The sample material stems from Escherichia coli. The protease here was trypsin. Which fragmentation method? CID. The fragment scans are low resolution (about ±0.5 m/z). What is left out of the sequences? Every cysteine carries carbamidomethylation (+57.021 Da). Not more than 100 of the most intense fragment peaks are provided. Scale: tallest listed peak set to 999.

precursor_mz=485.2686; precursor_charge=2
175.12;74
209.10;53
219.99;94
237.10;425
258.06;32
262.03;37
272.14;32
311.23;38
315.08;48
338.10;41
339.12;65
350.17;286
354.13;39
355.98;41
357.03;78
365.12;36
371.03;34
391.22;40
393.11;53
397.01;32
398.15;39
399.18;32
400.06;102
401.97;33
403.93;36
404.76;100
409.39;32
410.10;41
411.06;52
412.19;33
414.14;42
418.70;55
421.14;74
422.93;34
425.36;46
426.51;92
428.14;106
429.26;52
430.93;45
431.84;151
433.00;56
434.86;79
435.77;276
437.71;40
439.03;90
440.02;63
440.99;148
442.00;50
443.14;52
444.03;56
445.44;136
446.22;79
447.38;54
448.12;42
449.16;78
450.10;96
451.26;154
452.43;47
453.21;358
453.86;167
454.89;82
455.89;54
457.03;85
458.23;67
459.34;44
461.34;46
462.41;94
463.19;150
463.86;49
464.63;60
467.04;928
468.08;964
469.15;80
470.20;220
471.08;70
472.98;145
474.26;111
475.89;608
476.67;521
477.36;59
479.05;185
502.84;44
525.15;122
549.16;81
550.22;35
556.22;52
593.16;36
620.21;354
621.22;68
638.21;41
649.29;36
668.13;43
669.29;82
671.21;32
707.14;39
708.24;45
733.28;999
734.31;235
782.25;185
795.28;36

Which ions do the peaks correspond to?
175.12 [y1], 549.16 [y4], 620.21 [y5], 733.28 [y6], 435.77 [y7²⁺], 237.10 [b2], 350.17 [b3], 421.14 [b4], 795.28 [b7], 209.10 [a2], 475.89 [prec-H2O²⁺], 550.22 [y4 M+1], 621.22 [y5 M+1], 734.31 [y6 M+1]

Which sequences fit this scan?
{"VHLANIM[Oxidation]R": 0.98}